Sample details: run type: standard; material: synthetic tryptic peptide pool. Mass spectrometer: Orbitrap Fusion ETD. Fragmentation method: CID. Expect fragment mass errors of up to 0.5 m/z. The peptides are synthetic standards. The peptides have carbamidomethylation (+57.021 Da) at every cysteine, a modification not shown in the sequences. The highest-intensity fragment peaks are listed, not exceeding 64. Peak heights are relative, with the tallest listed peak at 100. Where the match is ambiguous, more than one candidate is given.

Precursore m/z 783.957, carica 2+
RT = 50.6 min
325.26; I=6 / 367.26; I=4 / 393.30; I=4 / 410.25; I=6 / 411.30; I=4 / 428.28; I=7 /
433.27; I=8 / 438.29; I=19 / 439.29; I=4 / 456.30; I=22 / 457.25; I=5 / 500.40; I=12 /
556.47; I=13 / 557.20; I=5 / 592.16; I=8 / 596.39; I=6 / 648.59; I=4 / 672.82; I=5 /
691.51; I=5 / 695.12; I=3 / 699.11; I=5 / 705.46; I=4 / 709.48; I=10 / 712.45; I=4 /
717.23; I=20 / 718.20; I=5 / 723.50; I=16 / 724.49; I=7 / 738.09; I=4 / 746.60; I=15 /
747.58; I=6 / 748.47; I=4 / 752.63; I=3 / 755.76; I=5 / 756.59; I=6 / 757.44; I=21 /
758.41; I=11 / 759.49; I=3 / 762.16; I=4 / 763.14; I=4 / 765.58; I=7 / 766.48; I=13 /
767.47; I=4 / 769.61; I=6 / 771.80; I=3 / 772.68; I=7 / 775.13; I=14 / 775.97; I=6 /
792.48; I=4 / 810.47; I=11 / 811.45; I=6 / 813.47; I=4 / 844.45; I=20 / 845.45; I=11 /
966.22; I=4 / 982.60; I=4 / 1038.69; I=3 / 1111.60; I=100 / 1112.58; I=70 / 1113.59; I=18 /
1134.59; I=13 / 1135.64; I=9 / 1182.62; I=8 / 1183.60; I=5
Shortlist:
  GLTLAPGLSPARPLFG - 99%
Chemical formula: C73H119N19O19
Calculated mass: 1565.8930 Da
Bonds covered: 5 of 15
Measured neutral mass: 1565.899 Da
Cleavage: one end was not made by the enzyme
Identified fragments: 367.26 = b(4)-H2O+, 428.28 = a(5)+, 433.27 = y(4)+, 438.29 = b(5)-H2O+, 456.30 = b(5)+, 457.25 = b(5)+ iso1, 556.47 = y(11)++, 705.46 = b(8)-H2O+, 723.50 = b(8)+, 724.49 = b(8)+ iso1, 746.60 = b(15)++ or y(15)-H2O++, 757.44 = y(7)+, 758.41 = y(7)+ iso1, 775.13 = precursor-H2O++, 792.48 = b(9)-H2O+, 810.47 = b(9)+, 811.45 = b(9)+ iso1, 844.45 = y(8)+, 845.45 = y(8)+ iso1, 1111.60 = y(11)+, 1112.58 = y(11)+ iso1, 1134.59 = b(12)+, 1135.64 = b(12)+ iso1, 1182.62 = y(12)+, 1183.60 = y(12)+ iso1